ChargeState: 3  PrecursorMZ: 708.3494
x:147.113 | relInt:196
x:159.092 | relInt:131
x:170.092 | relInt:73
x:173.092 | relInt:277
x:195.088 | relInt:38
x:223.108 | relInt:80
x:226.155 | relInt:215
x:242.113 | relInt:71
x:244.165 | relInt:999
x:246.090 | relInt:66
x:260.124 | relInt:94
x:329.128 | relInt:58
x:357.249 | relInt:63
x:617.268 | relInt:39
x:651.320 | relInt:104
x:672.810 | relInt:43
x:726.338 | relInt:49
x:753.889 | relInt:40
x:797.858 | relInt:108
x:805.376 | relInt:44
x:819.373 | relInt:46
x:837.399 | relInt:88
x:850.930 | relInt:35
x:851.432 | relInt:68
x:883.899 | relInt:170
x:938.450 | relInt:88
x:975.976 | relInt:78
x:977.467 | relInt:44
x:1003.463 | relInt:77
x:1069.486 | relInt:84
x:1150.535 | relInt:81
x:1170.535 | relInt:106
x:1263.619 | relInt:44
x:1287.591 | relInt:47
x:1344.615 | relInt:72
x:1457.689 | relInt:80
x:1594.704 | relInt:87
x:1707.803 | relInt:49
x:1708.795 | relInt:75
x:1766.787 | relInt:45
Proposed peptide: TASYGHFGRPEFTWEIPK [0.99]
Backbone bonds with an ion: 10 of 17
Protein: S-adenosylmethionine synthase (mat1a, A0A8C4D966)
Order not shown by the fragments: T1-A2, G5-H6, F7-R9, P10-T13
Fragment ions: {"147.11": "y(1)", "159.09": "Imm-W", "173.09": "b(2)", "195.09": "int(GH)", "226.16": "y(2)-H2O", "242.11": "b(3)-H2O", "244.17": "y(2)", "260.12": "b(3)", "357.25": "y(3)", "617.27": "b(6)", "726.34": "b(13)^2+", "753.89": "y(12)^2+", "819.37": "b(14)^2+", "850.93": "y(14)^2+", "851.43": "y(14)^2+ isotope", "883.90": "b(15)^2+", "975.98": "y(16)^2+", "977.47": "b(9)", "1766.79": "b(15)"}

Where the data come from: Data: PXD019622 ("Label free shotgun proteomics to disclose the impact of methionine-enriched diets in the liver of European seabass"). The sample was sourced from Dicentrarchus labrax. The sample: material: liver; time: 85 days of feeding. Protease used: trypsin. What were the spectra measured on? Q Exactive.